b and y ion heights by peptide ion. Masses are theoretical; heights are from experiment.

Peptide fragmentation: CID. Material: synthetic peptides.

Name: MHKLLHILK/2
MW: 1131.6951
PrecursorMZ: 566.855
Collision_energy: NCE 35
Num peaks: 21
260.197 76 y2
269.107 677 b2
312.189 7 b5(2+)
312.216 7 y5(2+)
373.281 75 y3
380.718 19 b6(2+)
397.202 101 b3
432.805 24 y7(2+)
437.260 100 b7(2+)
493.802 330 b8(2+)
501.335 490 y8(2+)
510.286 400 b4
510.340 400 y4
623.370 361 b5
623.424 361 y5
736.508 524 y6
760.429 98 b6
864.603 999 y7
873.513 202 b7
986.597 291 b8
1001.662 58 y8

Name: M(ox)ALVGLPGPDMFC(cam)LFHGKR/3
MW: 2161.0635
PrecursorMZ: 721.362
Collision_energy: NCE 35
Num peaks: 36
219.080 52 b2
249.151 6 y4(2+)
303.214 8 y2
332.164 172 b3
360.235 11 y3
431.232 105 b4
459.242 20 y7(2+)
488.254 27 b5
497.294 9 y4
532.777 8 y8(2+)
598.297 25 y9(2+)
601.338 159 b6
655.810 30 y10(2+)
698.391 32 b7
704.337 110 y11(2+)
755.412 9 b8
757.447 9 y6
781.374 773 y13(2+)
837.916 109 y14(2+)
852.465 9 b9
866.427 999 y15(2+)
901.925 17 b16(2+)
915.961 837 y16(2+)
917.477 388 y7
930.436 67 b17(2+)
967.492 38 b10
972.503 250 y17(2+)
994.483 13 b18(2+)
1008.021 9 y18(2+)
1064.546 3 y8
1098.532 2 b11
1195.586 11 y9
1245.601 1 b12
1310.613 1 y10
1405.631 1 b13
1464.688 2 y12

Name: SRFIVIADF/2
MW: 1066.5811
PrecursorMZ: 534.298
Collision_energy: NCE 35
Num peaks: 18
166.086 321 y1
244.140 20 b2
281.113 496 y2
302.184 6 b5(2+)
352.150 425 y3
358.726 104 b6(2+)
391.209 18 b3
394.245 90 b7(2+)
451.758 663 b8(2+)
465.234 440 y4
504.293 186 b4
564.303 135 y5
603.361 628 b5
677.387 21 y6
716.445 999 b6
787.482 655 b7
824.455 29 y7
902.509 712 b8